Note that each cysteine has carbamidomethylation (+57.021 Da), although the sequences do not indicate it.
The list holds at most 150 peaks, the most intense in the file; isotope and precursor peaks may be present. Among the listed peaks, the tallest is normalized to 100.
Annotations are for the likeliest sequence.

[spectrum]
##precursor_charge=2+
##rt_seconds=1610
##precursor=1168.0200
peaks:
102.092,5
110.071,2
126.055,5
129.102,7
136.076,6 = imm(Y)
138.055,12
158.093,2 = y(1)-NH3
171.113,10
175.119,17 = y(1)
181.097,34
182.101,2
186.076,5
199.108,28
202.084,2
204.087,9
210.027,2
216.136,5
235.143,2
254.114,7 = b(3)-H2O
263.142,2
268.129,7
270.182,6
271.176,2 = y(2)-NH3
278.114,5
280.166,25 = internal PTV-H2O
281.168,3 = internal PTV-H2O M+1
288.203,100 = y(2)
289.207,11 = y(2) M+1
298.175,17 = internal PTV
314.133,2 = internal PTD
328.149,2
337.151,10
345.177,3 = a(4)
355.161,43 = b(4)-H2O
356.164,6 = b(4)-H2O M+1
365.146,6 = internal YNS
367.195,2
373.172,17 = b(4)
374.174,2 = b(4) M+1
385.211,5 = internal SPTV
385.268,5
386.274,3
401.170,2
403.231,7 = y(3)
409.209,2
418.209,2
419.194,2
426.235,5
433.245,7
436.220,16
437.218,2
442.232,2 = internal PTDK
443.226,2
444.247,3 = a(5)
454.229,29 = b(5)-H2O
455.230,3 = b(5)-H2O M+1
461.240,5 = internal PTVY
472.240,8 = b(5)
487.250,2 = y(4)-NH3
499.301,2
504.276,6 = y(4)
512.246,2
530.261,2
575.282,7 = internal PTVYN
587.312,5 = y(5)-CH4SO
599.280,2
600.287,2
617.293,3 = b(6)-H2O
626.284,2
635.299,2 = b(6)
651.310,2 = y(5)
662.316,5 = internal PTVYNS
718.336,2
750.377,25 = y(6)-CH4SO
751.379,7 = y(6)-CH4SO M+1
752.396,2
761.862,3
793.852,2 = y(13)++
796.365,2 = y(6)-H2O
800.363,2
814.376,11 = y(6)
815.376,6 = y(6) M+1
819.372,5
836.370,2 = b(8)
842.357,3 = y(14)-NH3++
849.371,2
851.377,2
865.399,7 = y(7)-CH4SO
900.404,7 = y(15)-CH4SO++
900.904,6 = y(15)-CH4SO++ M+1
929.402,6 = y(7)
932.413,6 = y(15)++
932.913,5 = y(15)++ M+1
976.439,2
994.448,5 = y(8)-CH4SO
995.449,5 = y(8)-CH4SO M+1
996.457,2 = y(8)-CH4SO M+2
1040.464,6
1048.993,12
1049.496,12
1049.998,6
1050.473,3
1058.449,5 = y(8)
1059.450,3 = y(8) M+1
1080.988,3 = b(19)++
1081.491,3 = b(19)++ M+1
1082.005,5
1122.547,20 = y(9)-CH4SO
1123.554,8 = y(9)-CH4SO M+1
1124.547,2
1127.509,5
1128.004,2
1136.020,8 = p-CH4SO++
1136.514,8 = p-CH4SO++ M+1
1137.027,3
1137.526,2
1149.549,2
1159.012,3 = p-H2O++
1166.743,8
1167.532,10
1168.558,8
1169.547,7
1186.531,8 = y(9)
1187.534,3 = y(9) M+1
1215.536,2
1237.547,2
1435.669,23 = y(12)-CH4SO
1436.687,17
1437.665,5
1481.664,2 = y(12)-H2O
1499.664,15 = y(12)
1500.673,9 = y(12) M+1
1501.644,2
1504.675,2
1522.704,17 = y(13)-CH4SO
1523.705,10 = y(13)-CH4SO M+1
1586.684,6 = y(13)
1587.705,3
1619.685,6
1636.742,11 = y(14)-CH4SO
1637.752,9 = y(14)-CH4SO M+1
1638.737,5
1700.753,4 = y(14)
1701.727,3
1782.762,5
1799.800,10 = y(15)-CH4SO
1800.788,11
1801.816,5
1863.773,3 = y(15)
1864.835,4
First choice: SSPTVYNSPTDKEDYM[Oxidation]TDLR (very strong)
Calculated monoisotopic mass: 2334.0322 Da | Share of listed intensity explained: 62% | Bonds covered: 14 of 19 | Protein's organism: Homo sapiens | Precursor neutral mass: 2334.025 Da | Residues the ladder does not order: S1-T4, P9-D11

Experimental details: The specimen is from Homo sapiens. The proteins were cleaved with trypsin. Fragmentation | HCD.